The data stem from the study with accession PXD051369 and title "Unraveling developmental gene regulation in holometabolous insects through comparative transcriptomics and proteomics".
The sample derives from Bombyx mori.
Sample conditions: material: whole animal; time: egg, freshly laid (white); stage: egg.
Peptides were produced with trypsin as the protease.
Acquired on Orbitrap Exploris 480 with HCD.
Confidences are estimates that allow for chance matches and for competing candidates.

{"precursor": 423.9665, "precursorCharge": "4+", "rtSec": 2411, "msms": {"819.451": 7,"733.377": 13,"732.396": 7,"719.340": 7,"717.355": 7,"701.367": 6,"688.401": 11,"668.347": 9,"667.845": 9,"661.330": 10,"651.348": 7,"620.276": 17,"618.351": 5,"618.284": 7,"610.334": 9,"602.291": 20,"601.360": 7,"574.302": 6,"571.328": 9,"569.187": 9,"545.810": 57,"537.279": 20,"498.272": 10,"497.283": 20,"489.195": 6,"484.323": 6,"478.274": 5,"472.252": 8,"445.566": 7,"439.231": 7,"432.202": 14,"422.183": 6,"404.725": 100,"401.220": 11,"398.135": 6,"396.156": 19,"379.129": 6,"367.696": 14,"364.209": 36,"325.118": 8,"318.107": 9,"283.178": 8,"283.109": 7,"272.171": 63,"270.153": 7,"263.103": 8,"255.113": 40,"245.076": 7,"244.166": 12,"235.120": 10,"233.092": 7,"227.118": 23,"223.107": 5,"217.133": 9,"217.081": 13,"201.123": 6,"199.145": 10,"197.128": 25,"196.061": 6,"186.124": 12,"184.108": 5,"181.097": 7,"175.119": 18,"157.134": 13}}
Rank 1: NPFDEPGKPGRPEPR [very strong]
Theoretical neutral mass: 1691.8380 Da | Explained intensity: 44% | Bond coverage: 8 of 14 | From protein: Hemolin (A0A8R2M820) | Residues: 4646-4660 | Protein's organism: Bombyx mori
Fragment assignments: 175.12 y1, 184.11 a2, 270.15 y7+++, 272.17 y2, 283.18 int(PGK), 364.21 y10+++, 404.73 y7++, 445.57 y12+++, 489.20 int(PFDE), 497.28 y9++, 498.27 y4, 537.28 int(PGRPE), 545.81 y10++, 610.33 y11++, 667.85 y12++, 668.35 y12++ 13C